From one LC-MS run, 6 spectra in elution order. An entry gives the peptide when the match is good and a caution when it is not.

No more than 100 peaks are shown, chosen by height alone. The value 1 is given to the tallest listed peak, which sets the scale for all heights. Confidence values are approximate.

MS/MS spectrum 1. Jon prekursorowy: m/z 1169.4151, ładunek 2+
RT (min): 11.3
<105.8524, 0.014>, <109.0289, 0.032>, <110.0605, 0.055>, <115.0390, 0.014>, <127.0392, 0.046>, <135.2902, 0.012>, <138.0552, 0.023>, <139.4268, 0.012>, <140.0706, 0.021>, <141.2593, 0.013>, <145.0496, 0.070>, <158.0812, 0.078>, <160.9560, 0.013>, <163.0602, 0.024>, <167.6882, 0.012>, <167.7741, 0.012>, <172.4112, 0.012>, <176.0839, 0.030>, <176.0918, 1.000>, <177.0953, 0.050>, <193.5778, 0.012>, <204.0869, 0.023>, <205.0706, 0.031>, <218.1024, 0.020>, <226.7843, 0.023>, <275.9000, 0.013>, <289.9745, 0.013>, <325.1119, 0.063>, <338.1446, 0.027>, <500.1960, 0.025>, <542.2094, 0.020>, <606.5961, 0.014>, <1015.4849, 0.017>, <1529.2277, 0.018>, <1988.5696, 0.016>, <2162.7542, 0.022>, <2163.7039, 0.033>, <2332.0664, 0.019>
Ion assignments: none
Peptide matches: no peptide assigned

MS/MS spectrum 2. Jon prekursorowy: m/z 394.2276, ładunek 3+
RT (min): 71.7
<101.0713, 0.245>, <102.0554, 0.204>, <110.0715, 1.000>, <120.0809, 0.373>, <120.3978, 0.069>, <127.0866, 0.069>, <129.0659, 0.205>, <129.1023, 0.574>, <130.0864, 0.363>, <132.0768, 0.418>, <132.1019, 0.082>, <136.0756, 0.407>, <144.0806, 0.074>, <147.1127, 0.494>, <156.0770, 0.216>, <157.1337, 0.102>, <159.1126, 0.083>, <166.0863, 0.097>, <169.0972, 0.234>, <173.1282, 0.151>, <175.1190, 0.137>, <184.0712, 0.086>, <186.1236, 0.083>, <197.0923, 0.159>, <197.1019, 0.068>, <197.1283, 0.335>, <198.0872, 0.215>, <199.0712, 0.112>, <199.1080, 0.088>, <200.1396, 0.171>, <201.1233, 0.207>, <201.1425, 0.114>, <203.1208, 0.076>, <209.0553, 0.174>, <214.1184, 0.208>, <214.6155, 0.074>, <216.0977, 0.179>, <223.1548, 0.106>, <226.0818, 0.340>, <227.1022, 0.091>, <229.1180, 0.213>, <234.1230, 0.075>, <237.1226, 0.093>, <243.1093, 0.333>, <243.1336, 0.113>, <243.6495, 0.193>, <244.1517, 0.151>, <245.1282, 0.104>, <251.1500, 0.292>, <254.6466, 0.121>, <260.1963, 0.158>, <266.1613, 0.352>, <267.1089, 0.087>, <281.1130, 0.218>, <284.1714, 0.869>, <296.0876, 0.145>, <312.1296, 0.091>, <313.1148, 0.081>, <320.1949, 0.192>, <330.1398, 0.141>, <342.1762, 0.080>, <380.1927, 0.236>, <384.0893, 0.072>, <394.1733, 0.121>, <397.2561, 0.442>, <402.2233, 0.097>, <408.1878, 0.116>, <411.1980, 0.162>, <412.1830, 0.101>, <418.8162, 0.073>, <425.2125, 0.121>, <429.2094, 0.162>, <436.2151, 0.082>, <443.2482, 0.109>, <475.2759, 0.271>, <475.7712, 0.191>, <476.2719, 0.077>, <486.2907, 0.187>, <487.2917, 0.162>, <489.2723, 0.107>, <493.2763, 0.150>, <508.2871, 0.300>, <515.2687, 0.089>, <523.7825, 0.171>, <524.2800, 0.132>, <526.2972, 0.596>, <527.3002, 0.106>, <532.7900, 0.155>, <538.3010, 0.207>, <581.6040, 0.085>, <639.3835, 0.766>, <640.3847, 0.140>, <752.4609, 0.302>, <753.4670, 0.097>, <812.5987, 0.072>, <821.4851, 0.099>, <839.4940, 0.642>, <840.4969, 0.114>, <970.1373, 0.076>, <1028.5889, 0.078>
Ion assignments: y1 +K = 147.1127, y2 +L = 260.1963, b2 +EL = 243.1336, b3 +H = 380.1927, b4 +K = 508.2871, b4++ = 254.6466, y1-H2O = 129.1023, y1-NH3 = 130.0864, a1 = 102.0554, H immonium = 110.0715
Peptide matches:
1. ELHKLEGNLK 0.70
2. none of these 0.30

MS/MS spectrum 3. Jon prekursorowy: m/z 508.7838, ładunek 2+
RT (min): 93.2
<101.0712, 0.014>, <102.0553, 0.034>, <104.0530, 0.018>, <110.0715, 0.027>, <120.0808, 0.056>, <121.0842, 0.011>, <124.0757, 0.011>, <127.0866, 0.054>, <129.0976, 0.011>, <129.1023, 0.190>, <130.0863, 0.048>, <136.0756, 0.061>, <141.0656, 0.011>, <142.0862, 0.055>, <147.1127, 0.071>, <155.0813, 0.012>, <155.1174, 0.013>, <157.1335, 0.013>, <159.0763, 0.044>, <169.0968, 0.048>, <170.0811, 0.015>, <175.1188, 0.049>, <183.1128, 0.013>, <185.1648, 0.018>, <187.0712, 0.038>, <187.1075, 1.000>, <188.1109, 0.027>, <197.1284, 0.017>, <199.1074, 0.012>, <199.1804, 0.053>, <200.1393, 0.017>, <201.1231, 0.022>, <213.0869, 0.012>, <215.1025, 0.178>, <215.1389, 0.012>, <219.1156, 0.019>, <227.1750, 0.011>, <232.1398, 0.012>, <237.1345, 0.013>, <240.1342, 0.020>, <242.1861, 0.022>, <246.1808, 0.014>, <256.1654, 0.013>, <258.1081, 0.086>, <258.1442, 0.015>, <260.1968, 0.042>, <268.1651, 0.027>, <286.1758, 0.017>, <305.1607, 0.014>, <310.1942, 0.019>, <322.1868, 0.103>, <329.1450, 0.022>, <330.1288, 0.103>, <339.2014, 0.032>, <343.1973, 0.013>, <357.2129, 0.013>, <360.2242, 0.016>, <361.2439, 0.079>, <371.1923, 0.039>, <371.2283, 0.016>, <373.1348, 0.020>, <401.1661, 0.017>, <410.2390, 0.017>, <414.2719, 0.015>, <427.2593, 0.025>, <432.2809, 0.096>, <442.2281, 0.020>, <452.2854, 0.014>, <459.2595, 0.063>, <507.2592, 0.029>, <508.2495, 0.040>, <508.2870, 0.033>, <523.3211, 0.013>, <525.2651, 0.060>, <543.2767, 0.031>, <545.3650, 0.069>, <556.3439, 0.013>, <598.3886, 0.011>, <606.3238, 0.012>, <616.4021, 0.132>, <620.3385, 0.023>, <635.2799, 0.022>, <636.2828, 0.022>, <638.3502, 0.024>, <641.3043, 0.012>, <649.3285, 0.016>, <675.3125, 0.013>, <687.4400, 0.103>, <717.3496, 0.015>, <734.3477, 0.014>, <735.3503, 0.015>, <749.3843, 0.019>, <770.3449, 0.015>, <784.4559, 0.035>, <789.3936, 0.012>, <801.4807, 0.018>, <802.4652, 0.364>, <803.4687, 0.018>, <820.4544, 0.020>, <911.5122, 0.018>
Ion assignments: none
Peptide matches: no confident match

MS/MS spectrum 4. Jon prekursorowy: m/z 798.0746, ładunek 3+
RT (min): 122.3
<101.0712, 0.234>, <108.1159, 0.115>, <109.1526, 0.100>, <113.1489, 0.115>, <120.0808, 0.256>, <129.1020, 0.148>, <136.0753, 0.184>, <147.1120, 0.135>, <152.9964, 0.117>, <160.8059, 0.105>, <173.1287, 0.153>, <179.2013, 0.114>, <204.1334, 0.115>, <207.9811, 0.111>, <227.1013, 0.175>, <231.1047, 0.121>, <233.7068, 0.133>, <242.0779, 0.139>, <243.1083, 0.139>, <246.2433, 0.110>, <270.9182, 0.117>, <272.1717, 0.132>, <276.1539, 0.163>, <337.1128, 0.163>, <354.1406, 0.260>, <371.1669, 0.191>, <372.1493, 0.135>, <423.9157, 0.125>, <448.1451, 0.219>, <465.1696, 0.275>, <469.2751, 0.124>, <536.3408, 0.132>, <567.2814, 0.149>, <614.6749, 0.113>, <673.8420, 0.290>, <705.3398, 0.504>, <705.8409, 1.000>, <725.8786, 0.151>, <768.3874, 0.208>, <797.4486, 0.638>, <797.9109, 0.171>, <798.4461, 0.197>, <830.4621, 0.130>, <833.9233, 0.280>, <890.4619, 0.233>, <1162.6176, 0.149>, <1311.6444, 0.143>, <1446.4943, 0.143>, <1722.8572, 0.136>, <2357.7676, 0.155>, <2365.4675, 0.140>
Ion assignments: y1 +K = 147.1120, y2 +E = 276.1539, y7 = 830.4621, y11 = 1311.6444, y14++ +NQI = 833.9233, y15++ +I = 890.4619, b3 +ENQ = 372.1493, y1-H2O = 129.1020, y13-NH3++ = 768.3874, b3-H2O = 354.1406, Q immonium = 101.0712
Peptide matches:
1. ENQQIINQIQESHAEIIQEK 0.90
Formula: C101H166N30O37
Bonds covered: 7 of 19
Order not shown by the fragments: E1-Q3, Q4-I5, N7-I9, Q10-H13, A14-Q18

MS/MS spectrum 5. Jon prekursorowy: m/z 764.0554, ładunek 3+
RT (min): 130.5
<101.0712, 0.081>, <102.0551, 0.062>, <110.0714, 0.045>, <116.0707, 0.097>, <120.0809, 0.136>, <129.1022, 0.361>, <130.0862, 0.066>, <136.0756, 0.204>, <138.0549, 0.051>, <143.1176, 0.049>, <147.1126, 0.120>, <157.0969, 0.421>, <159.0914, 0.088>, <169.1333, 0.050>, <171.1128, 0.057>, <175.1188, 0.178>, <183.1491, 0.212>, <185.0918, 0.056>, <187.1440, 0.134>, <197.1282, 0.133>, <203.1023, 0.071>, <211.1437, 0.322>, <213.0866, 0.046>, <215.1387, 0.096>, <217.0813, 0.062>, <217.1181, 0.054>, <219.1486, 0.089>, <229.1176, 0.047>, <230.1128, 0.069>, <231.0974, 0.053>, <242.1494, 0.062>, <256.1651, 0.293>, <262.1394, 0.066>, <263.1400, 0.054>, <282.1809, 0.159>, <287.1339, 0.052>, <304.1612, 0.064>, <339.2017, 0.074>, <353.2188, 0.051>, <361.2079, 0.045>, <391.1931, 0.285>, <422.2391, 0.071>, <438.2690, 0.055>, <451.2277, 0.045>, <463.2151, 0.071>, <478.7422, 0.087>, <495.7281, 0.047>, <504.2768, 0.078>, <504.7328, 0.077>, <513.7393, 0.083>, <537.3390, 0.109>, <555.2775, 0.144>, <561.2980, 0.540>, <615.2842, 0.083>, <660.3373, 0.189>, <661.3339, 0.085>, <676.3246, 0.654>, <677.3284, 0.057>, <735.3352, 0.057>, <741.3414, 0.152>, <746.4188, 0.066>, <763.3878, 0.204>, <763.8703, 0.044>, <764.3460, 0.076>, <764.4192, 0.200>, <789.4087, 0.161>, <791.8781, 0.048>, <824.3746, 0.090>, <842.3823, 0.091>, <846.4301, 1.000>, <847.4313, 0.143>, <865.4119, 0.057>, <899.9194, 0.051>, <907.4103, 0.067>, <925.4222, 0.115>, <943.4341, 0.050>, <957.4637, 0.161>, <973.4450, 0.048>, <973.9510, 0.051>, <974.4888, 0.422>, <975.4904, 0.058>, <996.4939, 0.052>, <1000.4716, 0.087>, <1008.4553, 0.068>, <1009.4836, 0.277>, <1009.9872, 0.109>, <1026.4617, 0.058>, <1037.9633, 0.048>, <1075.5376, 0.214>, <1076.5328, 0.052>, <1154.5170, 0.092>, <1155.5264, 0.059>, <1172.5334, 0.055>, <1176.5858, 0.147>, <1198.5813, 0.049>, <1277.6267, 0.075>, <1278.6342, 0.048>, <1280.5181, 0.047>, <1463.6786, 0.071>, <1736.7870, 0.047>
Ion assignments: none
Peptide matches: unassigned

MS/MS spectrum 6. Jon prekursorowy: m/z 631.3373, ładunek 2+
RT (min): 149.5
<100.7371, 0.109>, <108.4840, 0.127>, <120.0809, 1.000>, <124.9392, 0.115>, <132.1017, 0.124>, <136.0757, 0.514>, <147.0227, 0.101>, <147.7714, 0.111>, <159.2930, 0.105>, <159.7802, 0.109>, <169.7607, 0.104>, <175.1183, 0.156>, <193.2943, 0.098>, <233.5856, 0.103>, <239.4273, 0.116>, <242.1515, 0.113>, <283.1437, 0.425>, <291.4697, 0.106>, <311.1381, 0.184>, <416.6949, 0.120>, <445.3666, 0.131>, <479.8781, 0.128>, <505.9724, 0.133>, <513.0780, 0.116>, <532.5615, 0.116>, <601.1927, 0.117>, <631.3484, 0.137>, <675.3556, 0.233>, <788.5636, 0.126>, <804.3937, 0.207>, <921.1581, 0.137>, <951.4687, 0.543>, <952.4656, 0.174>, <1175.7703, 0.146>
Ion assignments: none
Peptide matches: no confident match

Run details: The sample comes from Homo sapiens. Sarkosyl-insoluble pellets dissolved in hexafluoroisopropanol, dried, reduced/alkylated in urea, digested with Lys-C then trypsin, desalted on C18/Poros R3 stage tips; label-free LC-MS/MS on Q Exactive Plus Orbitrap. Sample conditions: material: brain; extract: sarkosyl-insoluble fraction; clinical group: Parkinson's disease; method: label-free LC-MS/MS, Q Exactive Plus. Proteins were subjected to digestion with trypsin. Fragmentation technique: HCD.